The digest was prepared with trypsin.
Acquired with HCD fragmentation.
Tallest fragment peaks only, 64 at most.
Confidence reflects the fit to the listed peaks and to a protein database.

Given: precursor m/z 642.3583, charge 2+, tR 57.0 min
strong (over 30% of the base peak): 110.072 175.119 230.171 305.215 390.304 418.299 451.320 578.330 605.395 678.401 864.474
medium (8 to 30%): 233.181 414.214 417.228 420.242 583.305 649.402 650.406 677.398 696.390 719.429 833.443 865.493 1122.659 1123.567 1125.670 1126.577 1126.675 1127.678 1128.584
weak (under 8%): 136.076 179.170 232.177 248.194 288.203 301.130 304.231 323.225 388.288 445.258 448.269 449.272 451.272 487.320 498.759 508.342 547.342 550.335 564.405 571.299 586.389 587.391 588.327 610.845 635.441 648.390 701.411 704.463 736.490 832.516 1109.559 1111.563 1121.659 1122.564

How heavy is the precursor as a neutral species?
In daltons, 1282.702, from (m/z − 1.00728) × 2.

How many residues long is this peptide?
7 residues long.

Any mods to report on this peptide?
Yes: a TMTpro tag on the N-terminus.

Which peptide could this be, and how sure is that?
(+304.21)-DYLHYIR [very strong]

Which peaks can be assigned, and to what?
m/z 175.119: y1
m/z 288.203: y2
m/z 451.272: y3
m/z 588.327: y4
m/z 701.411: y5
m/z 864.474: y6
m/z 420.242: b1
m/z 583.305: b2
m/z 696.390: b3
m/z 833.443: b4
m/z 417.228: b4^2
m/z 498.759: b5^2
m/z 571.299: y4-NH3
m/z 414.214: internal YLH
m/z 110.072: H immonium
m/z 136.076: Y immonium
m/z 305.215: whole tag